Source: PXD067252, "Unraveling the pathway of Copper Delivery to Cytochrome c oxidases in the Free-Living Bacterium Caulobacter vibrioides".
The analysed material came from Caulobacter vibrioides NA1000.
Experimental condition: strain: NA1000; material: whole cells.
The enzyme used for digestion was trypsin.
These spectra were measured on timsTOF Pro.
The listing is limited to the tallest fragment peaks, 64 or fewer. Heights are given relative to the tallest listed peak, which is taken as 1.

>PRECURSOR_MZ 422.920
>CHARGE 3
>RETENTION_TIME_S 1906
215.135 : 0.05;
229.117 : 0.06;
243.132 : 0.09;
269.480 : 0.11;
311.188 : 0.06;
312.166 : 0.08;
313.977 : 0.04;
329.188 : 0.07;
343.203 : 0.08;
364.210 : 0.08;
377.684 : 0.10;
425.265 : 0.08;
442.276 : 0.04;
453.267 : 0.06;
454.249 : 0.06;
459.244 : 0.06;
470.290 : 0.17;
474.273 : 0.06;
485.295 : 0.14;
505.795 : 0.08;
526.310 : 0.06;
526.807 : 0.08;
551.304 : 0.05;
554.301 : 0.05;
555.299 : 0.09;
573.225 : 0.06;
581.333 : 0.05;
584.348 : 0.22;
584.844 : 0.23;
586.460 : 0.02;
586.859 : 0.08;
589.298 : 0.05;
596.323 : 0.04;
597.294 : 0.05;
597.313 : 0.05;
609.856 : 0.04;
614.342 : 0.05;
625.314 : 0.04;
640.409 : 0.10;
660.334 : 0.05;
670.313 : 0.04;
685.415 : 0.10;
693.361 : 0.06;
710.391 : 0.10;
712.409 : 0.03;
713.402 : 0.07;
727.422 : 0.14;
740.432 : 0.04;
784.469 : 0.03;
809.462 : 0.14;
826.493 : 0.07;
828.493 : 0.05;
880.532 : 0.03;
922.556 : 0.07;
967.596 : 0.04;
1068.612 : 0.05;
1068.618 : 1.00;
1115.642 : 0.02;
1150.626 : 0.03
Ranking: {"VVELVLERPGR": "90%"}
Modifications: none; Backbone bonds with an ion: 8 of 10; Protein: DNA helicase RecQ (CCNA_03578, A0A0H3CDG4); Protein positions: 228-238; Protein's organism: Caulobacter vibrioides; Neutral mass: 1265.738 Da
Fragment annotation: 329.188 [y3]; 485.295 [y4]; 614.342 [y5]; 727.422 [y6]; 364.210 [y6++]; 826.493 [y7]; 470.290 [y8++]; 1068.618 [y9]; 584.348 [y10++]; 312.166 [y3-NH3]; 596.323 [y5-H2O]; 597.313 [y5-NH3]; 710.391 [y6-NH3]; 809.462 [y7-NH3]; 922.556 [y8-NH3]; 229.117 [internal VE]; 243.132 [internal EL]; 584.844 [y10++ 13C]